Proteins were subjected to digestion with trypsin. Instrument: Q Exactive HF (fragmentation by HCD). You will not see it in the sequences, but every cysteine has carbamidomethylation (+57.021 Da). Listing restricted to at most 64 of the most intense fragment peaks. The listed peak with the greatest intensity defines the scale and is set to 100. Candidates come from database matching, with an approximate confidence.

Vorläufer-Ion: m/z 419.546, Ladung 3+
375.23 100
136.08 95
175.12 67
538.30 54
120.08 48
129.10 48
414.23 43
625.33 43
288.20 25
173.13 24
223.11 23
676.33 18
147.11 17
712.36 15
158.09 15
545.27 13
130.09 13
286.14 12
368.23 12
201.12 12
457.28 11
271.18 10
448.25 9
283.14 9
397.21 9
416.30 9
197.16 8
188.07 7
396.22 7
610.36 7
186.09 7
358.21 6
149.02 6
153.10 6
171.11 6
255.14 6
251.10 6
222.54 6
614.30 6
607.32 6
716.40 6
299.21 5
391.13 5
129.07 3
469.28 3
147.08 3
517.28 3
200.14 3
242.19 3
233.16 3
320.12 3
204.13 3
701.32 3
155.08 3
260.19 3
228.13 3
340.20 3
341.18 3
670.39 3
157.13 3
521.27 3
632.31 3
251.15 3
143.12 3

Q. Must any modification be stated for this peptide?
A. No, none to report.

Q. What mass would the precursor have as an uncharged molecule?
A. 1255.616 Da [(m/z − 1.00728) × 3].

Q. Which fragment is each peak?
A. 175.12 [y1 +R] | 288.20 [y2 +I] | 375.23 [y3 +S] | 538.30 [y4 +Y] | 625.33 [y5 +S] | 712.36 [y6 +S] | 242.19 [b2 +KL] | 299.21 [b3 +G] | 414.23 [b4 +D] | 545.27 [b5 +M] | 632.31 [b6 +S] | 158.09 [y1-17] | 271.18 [y2-17] | 358.21 [y3-17] | 521.27 [y4-17] | 607.32 [y5-18] | 396.22 [b4-18] | 397.21 [b4-17] | 614.30 [b6-18] | 701.32 [b7-18] | 517.28 [a5] | 143.12 [LG-28 internal] | 171.11 [LG internal] | 173.13 [SI-28 internal] | 201.12 [SI internal] | 223.11 [SY-28 internal] | 251.10 [SY internal] | 286.14 [LGD internal] | 391.13 [GDMS internal] | 136.08 [imm(Y)]

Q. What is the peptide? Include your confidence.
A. KLGDMSSYSIR (very strong, 99%)

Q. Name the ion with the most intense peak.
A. Assignment for m/z 375.23: y3, i.e. the last 3 residues (SIR), charge 1+.

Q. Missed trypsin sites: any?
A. 1 left uncut: after K1.

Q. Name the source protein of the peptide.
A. Tumor protein D54 (Tpd52l2, Q9CYZ2), residues 154 to 164.